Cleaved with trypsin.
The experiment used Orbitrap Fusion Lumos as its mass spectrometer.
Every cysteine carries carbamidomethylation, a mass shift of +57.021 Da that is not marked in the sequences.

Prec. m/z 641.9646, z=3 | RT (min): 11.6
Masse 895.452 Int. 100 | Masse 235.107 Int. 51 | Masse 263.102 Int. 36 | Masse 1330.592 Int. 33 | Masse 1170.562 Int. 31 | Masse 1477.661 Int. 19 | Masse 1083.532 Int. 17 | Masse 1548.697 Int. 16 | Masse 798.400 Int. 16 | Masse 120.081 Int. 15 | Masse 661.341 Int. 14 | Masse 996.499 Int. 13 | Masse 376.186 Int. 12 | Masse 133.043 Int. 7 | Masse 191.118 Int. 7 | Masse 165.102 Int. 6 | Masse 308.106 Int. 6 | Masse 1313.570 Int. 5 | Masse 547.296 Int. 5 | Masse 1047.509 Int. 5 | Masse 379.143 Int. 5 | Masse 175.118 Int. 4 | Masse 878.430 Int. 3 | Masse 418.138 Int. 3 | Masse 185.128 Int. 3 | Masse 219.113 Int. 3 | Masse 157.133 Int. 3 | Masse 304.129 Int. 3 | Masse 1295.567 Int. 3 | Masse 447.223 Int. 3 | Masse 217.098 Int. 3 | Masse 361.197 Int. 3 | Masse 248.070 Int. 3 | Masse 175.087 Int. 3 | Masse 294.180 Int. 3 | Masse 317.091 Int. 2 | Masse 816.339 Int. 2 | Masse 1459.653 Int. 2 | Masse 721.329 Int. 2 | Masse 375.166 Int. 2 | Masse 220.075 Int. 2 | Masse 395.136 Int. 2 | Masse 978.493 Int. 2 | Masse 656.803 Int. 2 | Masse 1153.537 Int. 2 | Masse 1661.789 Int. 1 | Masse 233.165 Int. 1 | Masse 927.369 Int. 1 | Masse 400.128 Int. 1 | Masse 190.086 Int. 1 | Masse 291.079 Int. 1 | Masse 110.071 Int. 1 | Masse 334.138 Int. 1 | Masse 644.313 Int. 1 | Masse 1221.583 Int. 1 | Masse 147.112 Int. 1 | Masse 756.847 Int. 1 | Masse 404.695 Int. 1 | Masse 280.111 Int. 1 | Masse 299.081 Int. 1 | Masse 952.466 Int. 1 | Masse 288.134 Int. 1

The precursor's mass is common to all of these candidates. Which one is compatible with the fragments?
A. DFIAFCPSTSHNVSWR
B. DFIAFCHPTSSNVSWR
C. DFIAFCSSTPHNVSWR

C = DFIAFCSSTPHNVSWR.

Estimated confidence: secure, 99%
Peaks accounted for: y1 175.118, y2 361.197, y4 547.296, y5 661.341, y6 798.400, y7 895.452, y8 996.499, y9 1083.532, y10 1170.562, y11 1330.592, y12 1477.661, y13 1548.697, y14 1661.789, b2 263.102, b3 376.186, b4 447.223, y5-17 644.313, y7-17 878.430, y8-18 978.493, y10-17 1153.537, y11-17 1313.570, a2 235.107, int(IA-28) 157.133, int(IA) 185.128, int(AF-28) 191.118, int(AF) 219.113, int(CS-28) 220.075, int(CS) 248.070, int(FC-28) 280.111, int(FC) 308.106, int(AFC) 379.143, int(FCS) 395.136, H immonium 110.071, F immonium 120.081, C(cam) immonium 133.043